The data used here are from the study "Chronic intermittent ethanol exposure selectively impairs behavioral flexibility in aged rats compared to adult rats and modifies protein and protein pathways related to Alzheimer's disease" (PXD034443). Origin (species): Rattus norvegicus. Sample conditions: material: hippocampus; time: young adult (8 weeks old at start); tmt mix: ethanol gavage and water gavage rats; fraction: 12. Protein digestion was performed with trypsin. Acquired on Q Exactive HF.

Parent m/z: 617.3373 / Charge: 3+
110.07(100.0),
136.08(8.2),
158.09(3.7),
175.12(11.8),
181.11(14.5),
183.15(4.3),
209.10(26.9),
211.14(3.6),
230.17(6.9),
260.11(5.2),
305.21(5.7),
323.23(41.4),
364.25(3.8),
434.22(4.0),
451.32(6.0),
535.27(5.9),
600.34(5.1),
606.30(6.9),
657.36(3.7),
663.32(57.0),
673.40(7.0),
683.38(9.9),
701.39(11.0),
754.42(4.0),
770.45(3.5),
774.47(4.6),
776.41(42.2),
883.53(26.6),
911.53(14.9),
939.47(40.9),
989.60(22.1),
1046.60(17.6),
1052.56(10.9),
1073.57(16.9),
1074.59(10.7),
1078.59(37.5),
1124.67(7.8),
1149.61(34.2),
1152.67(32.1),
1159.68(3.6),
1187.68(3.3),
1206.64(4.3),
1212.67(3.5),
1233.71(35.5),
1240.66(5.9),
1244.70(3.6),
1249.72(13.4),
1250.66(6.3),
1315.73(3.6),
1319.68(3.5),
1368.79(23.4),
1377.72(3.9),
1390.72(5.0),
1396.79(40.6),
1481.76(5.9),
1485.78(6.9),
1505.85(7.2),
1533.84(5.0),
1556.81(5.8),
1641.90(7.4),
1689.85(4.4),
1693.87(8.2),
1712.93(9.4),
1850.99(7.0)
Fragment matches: [(110.07, "H immonium"), (663.32, "y7"), (776.41, "y8"), (939.47, "y9"), (1149.61, "y11"), (883.53, "a6"), (1046.60, "a7"), (911.53, "b6"), (175.12, "y1"), (701.39, "b4"), (1052.56, "y10"), (1074.59, "b7"), (683.38, "b4-H2O"), (136.08, "Y immonium"), (673.40, "a4"), (606.30, "y6"), (1250.66, "y12"), (535.27, "y5"), (305.21, "cleaved tag"), (600.34, "b3"), (1390.72, "y14-H2O"), (183.15, "internal PL-CO"), (434.22, "y4"), (158.09, "y1-NH3"), (1244.70, "b9"), (1159.68, "a8"), (1315.73, "b10"), (211.14, "internal PL"), (1319.68, "y13-H2O"), (1187.68, "b8")]
Top candidate: (tmtpro)-HASTPLYLGATAGMR, confident
Modifications: a TMTpro tag on the N-terminus
Monoisotopic mass: 1848.9841 Da
Matched intensity: 52%
Precursor neutral mass: 1848.990 Da
Order not shown by the fragments: H1-S3, A12-M14